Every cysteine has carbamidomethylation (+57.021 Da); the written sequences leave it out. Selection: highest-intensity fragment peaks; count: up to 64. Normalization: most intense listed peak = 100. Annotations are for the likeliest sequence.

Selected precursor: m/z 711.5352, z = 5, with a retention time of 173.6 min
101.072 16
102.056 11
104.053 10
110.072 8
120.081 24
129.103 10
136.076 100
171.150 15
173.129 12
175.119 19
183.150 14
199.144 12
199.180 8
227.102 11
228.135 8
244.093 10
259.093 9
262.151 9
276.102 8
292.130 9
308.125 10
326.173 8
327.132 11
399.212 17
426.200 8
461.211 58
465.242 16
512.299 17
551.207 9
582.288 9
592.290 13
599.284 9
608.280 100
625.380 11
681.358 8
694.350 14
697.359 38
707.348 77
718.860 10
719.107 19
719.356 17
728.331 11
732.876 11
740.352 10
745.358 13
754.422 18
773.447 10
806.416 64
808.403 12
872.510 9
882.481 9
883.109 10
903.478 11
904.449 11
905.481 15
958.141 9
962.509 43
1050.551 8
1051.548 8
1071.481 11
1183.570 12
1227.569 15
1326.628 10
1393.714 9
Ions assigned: 101.072 Imm-Q, 102.056 Imm-E, 104.053 Imm-M, 110.072 Imm-H, 120.081 Imm-F, 136.076 Imm-Y, 175.119 y1, 262.151 y2, 308.125 b3, 326.173 PID internal, 399.212 y3, 465.242 y12+++, 512.299 y4, 551.207 b5, 592.290 y10++, 625.380 y5, 697.359 y12++, 732.876 y13++, 754.422 y6, 882.481 y7, 958.141 y24+++, 1183.570 y10, 1393.714 y12
Interpretation: SGYQDMPEYENFHHLLQAPIDDAQEILHSR 0.90
Mods: none | Elemental formula: C156H229N43O51S | Monoisotopic mass: 3552.6368 Da | Protein: Protein transport protein SEC23 (SEC23A, A0A1D5P0E2) | Location: 670-699 | Organism: Gallus gallus | Neutral mass: 3552.640 Da | Order taken from the database: S1-Y3, Q4-D5, P7-Q17, P19-I20, D21-A23
Probably mixed in: GMSLNLEPDNVGVVVFGNDR (3+), giving 276.102 b3, 461.211 y4, 608.280 y5, 707.348 y6, 745.358 b7, 806.416 y7, 905.481 y8, 962.509 y9, 1071.481 b10, 1227.569 b12

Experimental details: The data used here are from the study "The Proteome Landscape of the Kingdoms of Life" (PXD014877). Recorded for this sample: organism: Gallus gallus; fraction: high-pH fraction 7. Digestion protease: trypsin. Recorded with HCD fragmentation (instrument: Q Exactive).